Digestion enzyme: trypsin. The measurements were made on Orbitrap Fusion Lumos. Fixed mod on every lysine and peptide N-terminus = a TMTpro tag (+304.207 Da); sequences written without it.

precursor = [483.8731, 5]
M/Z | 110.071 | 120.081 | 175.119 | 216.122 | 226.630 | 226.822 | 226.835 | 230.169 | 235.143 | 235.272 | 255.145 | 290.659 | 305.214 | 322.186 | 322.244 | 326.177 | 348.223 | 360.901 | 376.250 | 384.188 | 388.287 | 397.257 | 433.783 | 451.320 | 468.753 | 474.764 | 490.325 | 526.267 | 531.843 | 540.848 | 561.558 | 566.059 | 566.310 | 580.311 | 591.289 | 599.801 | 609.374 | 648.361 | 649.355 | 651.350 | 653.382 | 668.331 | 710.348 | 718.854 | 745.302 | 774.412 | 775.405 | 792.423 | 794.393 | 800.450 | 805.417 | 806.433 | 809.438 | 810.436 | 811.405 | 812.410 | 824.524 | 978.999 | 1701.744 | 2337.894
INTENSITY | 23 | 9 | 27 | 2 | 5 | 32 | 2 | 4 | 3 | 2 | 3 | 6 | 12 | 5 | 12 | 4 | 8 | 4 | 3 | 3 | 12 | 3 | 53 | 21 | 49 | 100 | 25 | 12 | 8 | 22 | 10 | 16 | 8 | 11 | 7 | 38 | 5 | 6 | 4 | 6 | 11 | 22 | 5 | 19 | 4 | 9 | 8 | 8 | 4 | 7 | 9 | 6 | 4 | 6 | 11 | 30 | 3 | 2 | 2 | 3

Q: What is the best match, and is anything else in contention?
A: EKITHFDHERIPER, 99%

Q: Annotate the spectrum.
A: y1 = 175.12, y7 2+ = 468.75, y8 2+ = 526.27, y9 2+ = 599.80, y10 2+ = 668.33, y11 2+ = 718.85, b2 2+ = 433.78, b3 2+ = 490.33, b4 2+ = 540.85, b5 2+ = 609.37, y3-NH3 = 384.19, y9-NH3 2+ = 591.29, y11-NH3 2+ = 710.35, b4-H2O 2+ = 531.84, imm. H = 110.07, imm. F = 120.08, tag ion = 305.21

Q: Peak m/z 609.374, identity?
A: m/z 609.374 is due to b5 2+, that is, the first 5 residues (EKITH), charge 2+.

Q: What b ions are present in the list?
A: b2, b3, b4 and b5.

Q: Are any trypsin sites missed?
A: Missed cleavages: 2; C-terminal to K2 and R10.

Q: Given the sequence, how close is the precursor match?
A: m/z calculated: 483.8736. Resulting error: -1.0 ppm.